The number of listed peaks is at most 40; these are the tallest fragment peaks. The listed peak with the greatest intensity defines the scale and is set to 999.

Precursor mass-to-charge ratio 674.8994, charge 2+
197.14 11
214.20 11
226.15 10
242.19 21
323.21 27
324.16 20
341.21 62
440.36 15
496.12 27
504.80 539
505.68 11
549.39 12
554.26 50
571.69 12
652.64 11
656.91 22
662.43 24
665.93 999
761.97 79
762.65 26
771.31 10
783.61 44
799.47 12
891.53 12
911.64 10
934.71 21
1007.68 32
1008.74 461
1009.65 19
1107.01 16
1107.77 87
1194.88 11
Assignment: QIVPQITEALTK[Label:13C(6)15N(2)] (99%)
Modified residues: a heavy SILAC label on K12 | Monoisotopic mass: 1347.7853 Da | Mass error: -0.8 ppm | Organism: Staphylococcus aureus | Precursor neutral mass: 1347.784 Da | Order not fixed by the main ion series: Q1-I2, P4-Q5, I6-E8, A9-K12
Assignments: {"440.36": "y4", "783.61": "y7", "1008.74": "y9", "504.80": "y9^2", "1107.77": "y10", "554.26": "y10^2", "242.19": "b2", "341.21": "b3", "496.12": "y9-18^2", "323.21": "b3-18", "549.39": "b5-17", "662.43": "b6-17", "762.65": "b7-18", "665.93": "p-18^2", "1009.65": "y9 iso1"}

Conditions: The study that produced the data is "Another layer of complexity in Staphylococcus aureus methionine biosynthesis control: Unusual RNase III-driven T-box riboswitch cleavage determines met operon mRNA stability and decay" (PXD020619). Biological source: Staphylococcus aureus subsp. aureus str. Newman. Proteolysis: trypsin. Peptides were fragmented with CID. Fragments were measured at unit resolution, so match them within 0.5 m/z.